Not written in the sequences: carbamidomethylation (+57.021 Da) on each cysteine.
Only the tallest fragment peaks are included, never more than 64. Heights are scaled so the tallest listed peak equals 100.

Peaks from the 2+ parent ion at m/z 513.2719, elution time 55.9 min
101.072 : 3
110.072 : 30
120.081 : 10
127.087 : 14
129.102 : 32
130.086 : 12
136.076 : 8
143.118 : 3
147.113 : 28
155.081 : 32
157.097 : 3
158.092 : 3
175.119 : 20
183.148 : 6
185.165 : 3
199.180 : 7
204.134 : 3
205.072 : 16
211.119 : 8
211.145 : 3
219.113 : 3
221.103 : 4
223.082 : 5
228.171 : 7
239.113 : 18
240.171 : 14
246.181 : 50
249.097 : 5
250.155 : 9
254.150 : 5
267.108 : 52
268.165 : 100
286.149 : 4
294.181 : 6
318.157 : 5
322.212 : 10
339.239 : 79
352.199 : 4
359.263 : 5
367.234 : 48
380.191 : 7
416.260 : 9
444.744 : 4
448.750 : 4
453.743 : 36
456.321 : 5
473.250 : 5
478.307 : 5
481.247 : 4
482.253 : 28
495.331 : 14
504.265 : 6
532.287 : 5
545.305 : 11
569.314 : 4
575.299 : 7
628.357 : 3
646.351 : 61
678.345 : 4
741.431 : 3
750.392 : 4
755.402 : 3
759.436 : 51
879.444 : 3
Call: T[Formyl]HLTELQR
Est. probability: 0.45
Alternatives: [Formyl]-THLTELQR [0.45]
Protein's organism: Mus musculus
Neutral mass: 1024.529 Da
Explained peaks (first sequence):
101.072 : 3 imm Q
110.072 : 30 imm H
120.081 : 10 none
127.087 : 14 none
129.102 : 32 none
130.086 : 12 none
136.076 : 8 none
143.118 : 3 none
147.113 : 28 none
155.081 : 32 none
157.097 : 3 none
158.092 : 3 y1-17
175.119 : 20 y1
183.148 : 6 none
185.165 : 3 none
199.180 : 7 none
204.134 : 3 none
205.072 : 16 none
211.119 : 8 none
211.145 : 3 none
219.113 : 3 none
221.103 : 4 none
223.082 : 5 none
228.171 : 7 none
239.113 : 18 a2
240.171 : 14 none
246.181 : 50 none
249.097 : 5 b2-18
250.155 : 9 none
254.150 : 5 none
267.108 : 52 b2
268.165 : 100 none
286.149 : 4 y2-17
294.181 : 6 none
318.157 : 5 none
322.212 : 10 none
339.239 : 79 none
352.199 : 4 a3
359.263 : 5 none
367.234 : 48 none
380.191 : 7 b3
416.260 : 9 y3
444.744 : 4 none
448.750 : 4 y7^2
453.743 : 36 none
456.321 : 5 none
473.250 : 5 none
478.307 : 5 none
481.247 : 4 none
482.253 : 28 none
495.331 : 14 none
504.265 : 6 parent-18^2
532.287 : 5 none
545.305 : 11 y4
569.314 : 4 none
575.299 : 7 none
628.357 : 3 none
646.351 : 61 y5
678.345 : 4 none
741.431 : 3 y6-18
750.392 : 4 none
755.402 : 3 none
759.436 : 51 y6
879.444 : 3 none

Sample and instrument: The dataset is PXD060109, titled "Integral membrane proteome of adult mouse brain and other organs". The sample was sourced from Mus musculus. Conditions of this sample: genotype: wild type; material: heart; extract: integral membrane fraction (carbonate-extracted); time: adult. The digestion used trypsin.